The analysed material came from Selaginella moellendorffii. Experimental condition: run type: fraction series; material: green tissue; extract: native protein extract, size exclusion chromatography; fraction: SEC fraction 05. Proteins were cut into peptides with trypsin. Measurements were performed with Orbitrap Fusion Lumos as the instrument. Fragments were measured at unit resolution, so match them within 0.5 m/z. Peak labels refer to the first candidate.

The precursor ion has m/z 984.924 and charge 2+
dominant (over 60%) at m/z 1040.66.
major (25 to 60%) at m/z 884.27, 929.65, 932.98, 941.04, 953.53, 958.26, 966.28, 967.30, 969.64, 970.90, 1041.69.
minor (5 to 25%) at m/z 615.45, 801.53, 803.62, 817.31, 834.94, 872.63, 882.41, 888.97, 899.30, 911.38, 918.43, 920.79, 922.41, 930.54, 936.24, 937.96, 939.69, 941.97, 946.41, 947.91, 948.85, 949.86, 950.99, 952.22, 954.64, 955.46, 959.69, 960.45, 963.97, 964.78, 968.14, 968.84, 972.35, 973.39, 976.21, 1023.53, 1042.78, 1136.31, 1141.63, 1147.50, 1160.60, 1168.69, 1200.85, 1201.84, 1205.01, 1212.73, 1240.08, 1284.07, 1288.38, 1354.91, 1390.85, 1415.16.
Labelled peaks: {"872.63": "y7", "1040.66": "y9 +PA", "1168.69": "y10 +Q", "1354.91": "y11 +W", "884.27": "y15++", "615.45": "b6", "801.53": "b7 +W", "929.65": "b8 +Q", "976.21": "precursor-H2O++", "930.54": "b8 isotope", "1041.69": "y9 isotope"}
Rank 1: DSPSDIWQPAGYNTDM[Oxidation]R 0.90
Molecular formula: C83H121N23O31S | Explained intensity: 30% | Cleavages seen: 5 of 16 | Species: Selaginella moellendorffii | Stretches of unproven order: D1-S2, P3-I6, P9-A10, G11-R17